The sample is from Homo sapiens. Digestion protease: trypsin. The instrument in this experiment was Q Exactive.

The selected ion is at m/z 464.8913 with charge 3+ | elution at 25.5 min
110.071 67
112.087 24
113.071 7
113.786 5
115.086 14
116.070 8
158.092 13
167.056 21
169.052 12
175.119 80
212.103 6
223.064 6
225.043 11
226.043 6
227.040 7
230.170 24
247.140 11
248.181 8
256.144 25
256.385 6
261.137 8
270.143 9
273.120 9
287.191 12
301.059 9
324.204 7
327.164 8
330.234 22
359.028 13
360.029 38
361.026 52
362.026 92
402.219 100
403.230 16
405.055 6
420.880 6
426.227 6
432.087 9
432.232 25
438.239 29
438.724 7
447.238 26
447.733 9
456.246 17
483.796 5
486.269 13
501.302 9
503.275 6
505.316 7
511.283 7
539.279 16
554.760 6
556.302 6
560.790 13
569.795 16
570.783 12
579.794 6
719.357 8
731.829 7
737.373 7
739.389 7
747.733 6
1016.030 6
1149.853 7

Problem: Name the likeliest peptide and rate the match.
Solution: (+229.16)-GDHNRT(+79.97)LDR [secure, 99%]

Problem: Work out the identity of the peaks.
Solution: 110.071 -> imm H; 112.087 -> imm R-NH3; 158.092 -> y1-NH3; 175.119 -> y1; 230.170 -> cleaved tag; 261.137 -> b3-H2O++; 270.143 -> b3++; 273.120 -> y2-NH3; 287.191 -> b1; 327.164 -> b4++; 402.219 -> b2; 403.230 -> y3; 432.232 -> precursor-H3PO4+++; 447.238 -> y7-H3PO4++; 486.269 -> y4-H3PO4; 503.275 -> b7-H3PO4++; 511.283 -> a3; 539.279 -> b3; 560.790 -> b8-H3PO4++

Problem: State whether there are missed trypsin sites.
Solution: The enzyme failed to cut after R5, giving a count of 1.

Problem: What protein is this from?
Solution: Catenin delta-1 (CTNND1, O60716), residues 911 to 919.